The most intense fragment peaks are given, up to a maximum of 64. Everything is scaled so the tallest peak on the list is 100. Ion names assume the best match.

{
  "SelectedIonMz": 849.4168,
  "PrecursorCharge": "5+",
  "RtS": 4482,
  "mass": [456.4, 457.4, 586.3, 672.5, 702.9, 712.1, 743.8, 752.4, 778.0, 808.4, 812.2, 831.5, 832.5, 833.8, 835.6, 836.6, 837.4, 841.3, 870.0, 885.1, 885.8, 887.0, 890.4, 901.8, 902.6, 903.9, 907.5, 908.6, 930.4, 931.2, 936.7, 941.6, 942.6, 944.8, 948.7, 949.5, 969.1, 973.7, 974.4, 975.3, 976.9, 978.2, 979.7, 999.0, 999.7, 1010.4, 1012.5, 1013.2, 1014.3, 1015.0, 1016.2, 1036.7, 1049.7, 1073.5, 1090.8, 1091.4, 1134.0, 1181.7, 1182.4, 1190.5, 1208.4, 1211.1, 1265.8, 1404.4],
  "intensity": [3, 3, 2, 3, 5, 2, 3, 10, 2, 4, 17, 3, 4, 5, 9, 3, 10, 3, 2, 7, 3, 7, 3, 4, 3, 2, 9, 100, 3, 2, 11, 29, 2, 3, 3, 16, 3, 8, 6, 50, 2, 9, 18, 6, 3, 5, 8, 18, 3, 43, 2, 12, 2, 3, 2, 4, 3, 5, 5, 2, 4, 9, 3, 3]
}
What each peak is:
y14(2+)	835.6
y23(3+)	908.6
y25(3+) +TV	975.3
b11	1208.4
b11-18	1190.5
y16(2+) or y24(3+)	941.6
Assignment: TSFDYSGSEYAITVPERDEVDIVDM[Oxidation]EDIFKIPHLPAK, probable
Mods: oxidation on M25
Elemental formula: C190H288N44O64S
Theoretical neutral mass: 4242.0355 Da
Mass error: +2.9 ppm
Bond coverage: 4 of 36
From protein: Cytochrome b-c1 complex subunit 2, mitochondrial (CGI_10005784, K1QLS3)
Protein positions: 244-280
Order not fixed by the main ion series: T1-A11, T13-V14, P15-V23, D24-K37

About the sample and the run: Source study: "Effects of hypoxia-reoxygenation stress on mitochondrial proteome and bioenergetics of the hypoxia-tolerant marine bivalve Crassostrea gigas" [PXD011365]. The biological material was derived from Magallana gigas. Experimental condition: material: gill mitochondria. The enzyme used for digestion was trypsin. The technique used to fragment the peptides was CID. Fragment tolerance: 0.5 m/z.